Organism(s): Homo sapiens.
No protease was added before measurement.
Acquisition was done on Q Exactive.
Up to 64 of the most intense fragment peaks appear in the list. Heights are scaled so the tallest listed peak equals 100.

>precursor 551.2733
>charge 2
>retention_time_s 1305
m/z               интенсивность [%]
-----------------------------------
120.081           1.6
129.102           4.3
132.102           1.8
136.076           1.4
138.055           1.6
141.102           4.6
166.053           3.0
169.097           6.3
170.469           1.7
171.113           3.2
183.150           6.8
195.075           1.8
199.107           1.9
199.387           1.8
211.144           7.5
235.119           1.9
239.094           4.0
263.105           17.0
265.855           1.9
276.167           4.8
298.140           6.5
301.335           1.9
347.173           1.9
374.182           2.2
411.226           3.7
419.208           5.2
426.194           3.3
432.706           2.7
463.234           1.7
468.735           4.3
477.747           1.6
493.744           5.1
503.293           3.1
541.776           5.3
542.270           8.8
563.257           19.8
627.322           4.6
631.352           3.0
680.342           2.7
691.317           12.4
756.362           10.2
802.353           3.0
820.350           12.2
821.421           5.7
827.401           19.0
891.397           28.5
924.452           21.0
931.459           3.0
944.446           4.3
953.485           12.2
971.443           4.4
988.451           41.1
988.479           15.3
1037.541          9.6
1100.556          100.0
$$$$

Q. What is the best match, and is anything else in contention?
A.
1. LPAEQGSPRM(ox): near certain

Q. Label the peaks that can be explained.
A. {"166.053": "y1", "183.150": "a2", "211.144": "b2", "298.140": "int(PAE)", "411.226": "b4", "419.208": "y3", "426.194": "int(PAEQ)", "542.270": "prec-H2O^2", "563.257": "y5", "627.322": "y6-CH4SO", "691.317": "y6", "756.362": "y7-CH4SO", "802.353": "y7-H2O", "827.401": "y8-CH4SO", "891.397": "y8", "924.452": "y9-CH4SO", "988.451": "y9"}

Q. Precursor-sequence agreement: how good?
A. A theoretical m/z of 551.2715 puts the error at +3.3 ppm.

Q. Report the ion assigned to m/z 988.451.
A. The ion observed at m/z 988.451 is y9. It represents the last 9 residues (PAEQGSPRM), charge 1+.

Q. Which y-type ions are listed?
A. y1, y3, y5, y6, y8 and y9.

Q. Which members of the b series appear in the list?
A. b2 and b4.